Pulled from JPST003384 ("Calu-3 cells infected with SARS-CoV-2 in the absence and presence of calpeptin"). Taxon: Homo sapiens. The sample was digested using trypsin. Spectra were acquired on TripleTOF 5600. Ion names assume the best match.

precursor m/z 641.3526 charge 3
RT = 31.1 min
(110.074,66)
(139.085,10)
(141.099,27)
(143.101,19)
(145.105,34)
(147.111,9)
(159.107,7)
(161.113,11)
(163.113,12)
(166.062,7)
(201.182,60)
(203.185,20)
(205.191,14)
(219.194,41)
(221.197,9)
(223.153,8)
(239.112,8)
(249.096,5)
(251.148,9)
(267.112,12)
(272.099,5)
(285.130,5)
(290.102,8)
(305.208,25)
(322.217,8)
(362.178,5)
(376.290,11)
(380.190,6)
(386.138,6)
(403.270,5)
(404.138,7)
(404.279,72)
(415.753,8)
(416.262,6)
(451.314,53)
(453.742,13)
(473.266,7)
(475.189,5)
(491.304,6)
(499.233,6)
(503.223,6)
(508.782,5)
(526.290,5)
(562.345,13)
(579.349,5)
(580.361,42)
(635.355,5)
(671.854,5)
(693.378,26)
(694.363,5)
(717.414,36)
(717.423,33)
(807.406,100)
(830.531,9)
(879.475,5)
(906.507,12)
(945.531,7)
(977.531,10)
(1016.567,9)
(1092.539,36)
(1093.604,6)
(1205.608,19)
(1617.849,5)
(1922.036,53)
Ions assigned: 110.074 is imm(H), 223.153 is internal LH-CO, 251.148 is internal LH, 305.208 is whole tag, 362.178 is internal LHE-H2O, 376.290 is a1+, 380.190 is internal LHE, 404.138 is internal SSDN, 404.279 is b1+, 415.753 is y4++, 451.314 is y1+, 473.266 is y5++, 491.304 is b2+, 508.782 is y6++, 562.345 is y2-H2O+, 580.361 is y2+, 635.355 is precursor-H2O+++, 671.854 is b10++, 693.378 is b4+, 717.423 is y3+, 807.406 is b5+, 945.531 is y5+, 977.531 is b7+, 1016.567 is y6+, 1092.539 is b8+, 1205.608 is b9+, 1922.036 is precursor+
Sequence: [iTRAQ8plex]-VSSDNVADLHEK[iTRAQ8plex] [very strong]
Mods: an iTRAQ 8-plex tag on the N-terminus and an iTRAQ 8-plex tag on K12 | Precursor mass error: -0.3 ppm | Explained intensity: 58% | Measured neutral mass: 1921.036 Da